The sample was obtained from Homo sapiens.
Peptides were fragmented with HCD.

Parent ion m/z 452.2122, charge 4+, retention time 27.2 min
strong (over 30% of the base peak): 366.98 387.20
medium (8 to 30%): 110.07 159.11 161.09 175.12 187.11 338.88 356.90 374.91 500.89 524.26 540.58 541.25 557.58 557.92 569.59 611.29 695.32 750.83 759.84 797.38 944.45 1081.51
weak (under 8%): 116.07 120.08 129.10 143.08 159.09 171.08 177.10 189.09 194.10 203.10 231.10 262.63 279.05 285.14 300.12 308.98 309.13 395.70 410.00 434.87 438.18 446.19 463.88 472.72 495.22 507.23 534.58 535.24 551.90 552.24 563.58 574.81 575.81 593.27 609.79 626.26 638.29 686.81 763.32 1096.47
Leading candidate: VSTENGHHFWSHPDR (secure, 99%)
Modifications: none; Molecular formula: C79H108N26O24; Share of listed intensity explained: 57%; Cleavages seen: 13 of 14; Protein match: Sarcoplasmic reticulum histidine-rich calcium-binding protein (HRC, P23327); Organism: Homo sapiens; Measured neutral mass: 1804.820 Da; Order not fixed by the main ion series: P13-D14
Fragment ions:
110.07 immonium H
120.08 immonium F
159.09 immonium W
159.11 a2
161.09 int ST-CO
171.08 int ST-H2O
175.12 y1
187.11 b2
189.09 int ST
194.10 y3 2+
203.10 int TE-CO
231.10 int TE
262.63 y4 2+
285.14 int HF
309.13 int NGH
387.20 y3
438.18 int ENGH
446.19 int NGHH
463.88 y11 3+
472.72 y7 2+
507.23 y4-NH3
524.26 y4
540.58 y13 3+
541.25 y8 2+
569.59 y14 3+
609.79 y9 2+
611.29 y5
638.29 y10 2+
686.81 y11-NH3 2+
695.32 y11 2+
750.83 y12-H2O 2+
759.84 y12 2+
797.38 y6
944.45 y7
1081.51 y8